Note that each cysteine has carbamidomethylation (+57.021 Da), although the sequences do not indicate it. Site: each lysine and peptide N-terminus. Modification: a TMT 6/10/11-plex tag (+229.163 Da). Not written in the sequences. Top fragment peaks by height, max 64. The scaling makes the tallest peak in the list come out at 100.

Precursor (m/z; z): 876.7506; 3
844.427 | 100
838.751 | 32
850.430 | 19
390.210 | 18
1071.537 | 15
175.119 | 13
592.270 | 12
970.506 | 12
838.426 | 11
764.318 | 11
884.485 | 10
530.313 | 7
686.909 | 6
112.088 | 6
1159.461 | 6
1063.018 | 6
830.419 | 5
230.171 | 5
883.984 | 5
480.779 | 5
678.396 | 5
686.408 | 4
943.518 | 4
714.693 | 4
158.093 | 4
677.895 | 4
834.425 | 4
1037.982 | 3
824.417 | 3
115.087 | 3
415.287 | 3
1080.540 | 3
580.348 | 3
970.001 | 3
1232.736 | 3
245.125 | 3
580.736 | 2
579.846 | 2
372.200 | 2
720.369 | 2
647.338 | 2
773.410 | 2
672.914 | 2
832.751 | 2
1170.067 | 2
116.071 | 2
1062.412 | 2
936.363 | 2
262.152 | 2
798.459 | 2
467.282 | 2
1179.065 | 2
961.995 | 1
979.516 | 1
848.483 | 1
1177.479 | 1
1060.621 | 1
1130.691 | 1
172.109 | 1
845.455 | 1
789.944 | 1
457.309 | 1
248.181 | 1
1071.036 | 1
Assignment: ARFGEAVVVGRPGS(ph)GDGDSDQSR
P(correct): 99%
Molecular formula: C102[13C]4H172N34[15N]O41P
Calculated monoisotopic mass: 2627.2292 Da
Precursor mass error: +0.3 ppm
Explained intensity: 38%
Bonds covered: 11 of 22
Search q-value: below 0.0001
Protein match: Voltage-dependent R-type calcium channel subunit alpha-1E (Cacna1e, Q61290)
Residues: 2-24
Precursor neutral mass: 2627.230 Da
Residues whose order the peaks leave open: A1-R2, F3-V7, G10-R11, P12-S14, G15-D16, G17-D18, S19-D20
Annotated peaks: y1 at 175.119, y2 at 262.152, y3 at 390.210, y5 at 592.270, y7 at 764.318, y9 at 936.363, b2 at 457.309, b7^2 at 480.779, b8^2 at 530.313, b9^2 at 579.846, b11^2 at 686.408, y1-NH3 at 158.093, y2-NH3 at 245.125, y3-H2O at 372.200, y11-H3PO4 at 1062.412, y12-H3PO4 at 1159.461, b5-NH3 at 773.410, b7-NH3 at 943.518, b11-NH3^2 at 677.895, b14-NH3^2 at 838.426, b16-H3PO4^2 at 883.984, b18-H3PO4^2 at 970.001, b20-H3PO4^2 at 1071.036, imm. R-NH3 at 112.088, intact tag at 230.171, b11-NH3^2 M+1 at 678.396, b11^2 M+1 at 686.909, b16-H3PO4^2 M+1 at 884.485

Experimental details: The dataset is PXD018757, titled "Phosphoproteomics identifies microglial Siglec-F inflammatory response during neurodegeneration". Organism: Mus musculus. The sample: method: TMT labelled, phosphopeptide enrichment, LC-MS/MS. Digest: trypsin. Spectra were acquired by HCD fragmentation.